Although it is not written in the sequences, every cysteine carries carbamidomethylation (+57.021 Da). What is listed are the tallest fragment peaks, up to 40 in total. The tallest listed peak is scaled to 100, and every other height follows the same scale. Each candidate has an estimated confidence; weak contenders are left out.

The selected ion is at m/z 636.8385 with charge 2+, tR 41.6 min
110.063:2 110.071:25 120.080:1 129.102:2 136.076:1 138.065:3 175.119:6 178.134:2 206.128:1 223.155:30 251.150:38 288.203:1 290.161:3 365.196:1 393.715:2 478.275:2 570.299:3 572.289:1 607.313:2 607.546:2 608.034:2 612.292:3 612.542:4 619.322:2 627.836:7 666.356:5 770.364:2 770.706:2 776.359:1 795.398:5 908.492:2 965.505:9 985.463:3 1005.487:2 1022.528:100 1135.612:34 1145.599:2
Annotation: y1 +R (175.12), y2 +I (288.20), y5 +TNY (666.36), y6 +E (795.40), y7 +L (908.49), y8 +G (965.51), y9 +G (1022.53), y10 +L (1135.61), b2 +HL (251.15), b4 +GG (365.20), b5 +L (478.28), b6 +E (607.31), b3-H2O (290.16), a2 (223.16), precursor-H2O++ (627.84), immonium H (110.07), immonium Y (136.08)
Best candidate: HLGGLETNYIR (99%)
Chemical formula: C56H89N17O17
Monoisotopic mass: 1271.6622 Da
Intensity explained: 87%
Observed mass: 1271.662 Da

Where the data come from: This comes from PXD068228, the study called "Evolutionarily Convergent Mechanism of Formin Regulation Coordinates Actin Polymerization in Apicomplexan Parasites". The sample was sourced from Toxoplasma gondii ME49. The study asks how formin 1 (FRM1) in Toxoplasma gondii is positioned at the parasite apex and regulated during the switch from intracellular replication to motility. Proteins bound to beads, likely co-purifying with FRM1, were identified by mass spectrometry; this revealed a complex with a protein methyltransferase. Recorded for this sample: strain: ME49; extract: in-gel tryptic digest. Proteolysis: trypsin. What were the spectra measured on? Orbitrap Eclipse.